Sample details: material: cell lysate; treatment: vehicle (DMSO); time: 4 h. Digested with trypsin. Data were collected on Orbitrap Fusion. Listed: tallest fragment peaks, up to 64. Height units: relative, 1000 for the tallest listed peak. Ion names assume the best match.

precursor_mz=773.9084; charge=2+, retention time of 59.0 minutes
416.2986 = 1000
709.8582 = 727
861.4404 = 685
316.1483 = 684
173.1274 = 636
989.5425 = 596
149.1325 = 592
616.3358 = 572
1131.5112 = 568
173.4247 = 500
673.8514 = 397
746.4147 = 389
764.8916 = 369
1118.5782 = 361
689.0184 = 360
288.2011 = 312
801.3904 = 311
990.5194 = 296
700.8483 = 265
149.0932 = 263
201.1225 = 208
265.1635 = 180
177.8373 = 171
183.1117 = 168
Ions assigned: {"416.30": "y3 +LRK", "746.41": "y6 +SQD", "861.44": "y7 +D", "989.54": "y8 +K", "1118.58": "y9 +E", "616.34": "y10^2+ +L", "673.85": "y11^2+ +D", "201.12": "b2 +SI", "316.15": "b3 +D", "801.39": "b7", "1131.51": "b10 +SQD", "700.85": "b12^2+ +LR", "183.11": "b2-H2O", "173.13": "a2", "764.89": "p-H2O^2+"}
Proposed sequence: SIDLEKDSQDLRK
Est. probability: 99%
Modifications: none
Precursor mass error: +1.5 ppm
Share of listed intensity explained: 68%
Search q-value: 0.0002
Protein match: DNA-directed RNA polymerase subunit beta' (rpoC, A0ABV1D724)
Position in protein: 191-203
Taxon: Enterocloster hominis
Observed mass: 1545.802 Da
Residues the ladder does not order: S1-I2, S8-D10, L11-R12